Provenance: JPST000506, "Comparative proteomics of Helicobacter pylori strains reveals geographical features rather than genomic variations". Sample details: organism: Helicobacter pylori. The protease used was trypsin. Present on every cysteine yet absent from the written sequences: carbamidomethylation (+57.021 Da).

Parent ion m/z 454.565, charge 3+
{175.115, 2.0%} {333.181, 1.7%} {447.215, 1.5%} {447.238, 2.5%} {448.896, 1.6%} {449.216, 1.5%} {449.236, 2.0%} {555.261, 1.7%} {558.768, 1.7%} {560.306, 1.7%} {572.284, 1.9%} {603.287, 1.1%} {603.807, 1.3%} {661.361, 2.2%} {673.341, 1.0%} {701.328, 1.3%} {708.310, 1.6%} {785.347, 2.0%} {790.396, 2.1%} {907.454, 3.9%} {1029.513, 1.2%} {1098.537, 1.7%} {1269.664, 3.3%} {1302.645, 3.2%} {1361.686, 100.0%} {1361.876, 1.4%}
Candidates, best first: {"RGSRDETINSAR": 0.99}
Mods: none
Bonds covered: 8 of 11
Protein match: 36 kDa antigen (HP_1488, P94851)
Protein's organism: Helicobacter pylori
Observed mass: 1360.673 Da
Residues whose order the peaks leave open: G2-D5
Annotated peaks:
  447.238 y4
  661.361 y6
  790.396 y7
  449.236 b8-H2O 2+
  175.115 y1
  785.347 b7-NH3
  572.284 b5
  333.181 y3
  1098.537 b10-H2O
  558.768 b10 2+
  555.261 b5-NH3
  560.306 y5
  448.896 precursor-NH3 3+
  701.328 b6
  1029.513 b9
  603.287 y11 2+